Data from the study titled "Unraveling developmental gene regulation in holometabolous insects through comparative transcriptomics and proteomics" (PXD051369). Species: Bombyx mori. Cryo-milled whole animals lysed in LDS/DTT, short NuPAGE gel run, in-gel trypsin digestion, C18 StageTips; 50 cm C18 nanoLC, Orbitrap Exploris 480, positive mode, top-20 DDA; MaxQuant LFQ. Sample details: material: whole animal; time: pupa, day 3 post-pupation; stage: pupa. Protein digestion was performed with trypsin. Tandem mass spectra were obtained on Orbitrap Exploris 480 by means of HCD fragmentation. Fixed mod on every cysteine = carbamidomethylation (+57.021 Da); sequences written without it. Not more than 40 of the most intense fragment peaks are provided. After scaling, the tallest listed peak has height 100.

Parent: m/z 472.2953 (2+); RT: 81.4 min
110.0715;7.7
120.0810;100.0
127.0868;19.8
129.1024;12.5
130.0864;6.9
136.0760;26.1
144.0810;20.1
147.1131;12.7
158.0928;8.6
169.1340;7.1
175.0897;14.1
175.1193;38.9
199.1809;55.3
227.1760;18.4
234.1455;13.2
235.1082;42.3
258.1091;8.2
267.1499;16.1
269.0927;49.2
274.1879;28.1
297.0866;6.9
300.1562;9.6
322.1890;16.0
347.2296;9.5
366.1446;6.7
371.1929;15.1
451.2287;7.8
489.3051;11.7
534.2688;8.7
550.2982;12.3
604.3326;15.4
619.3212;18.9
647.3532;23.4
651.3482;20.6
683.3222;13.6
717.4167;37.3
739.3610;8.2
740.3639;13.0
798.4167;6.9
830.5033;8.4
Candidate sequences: {"LLLDAALSK": 0.99}
Modified residues: none | Elemental formula: C43H78N10O13 | Intensity explained: 30% | Bond coverage: 7 of 8 | Precursor neutral mass: 942.576 Da
Assigned peaks:
147.1131  y(1)
234.1455  y(2)
347.2296  y(3)
489.3051  y(5)
604.3326  y(6)
717.4167  y(7)
830.5033  y(8)
227.1760  b(2)
129.1024  y(1)-18
130.0864  y(1)-17
199.1809  a(2)
258.1091  internal DAA
300.1562  internal LDA
371.1929  internal LDAA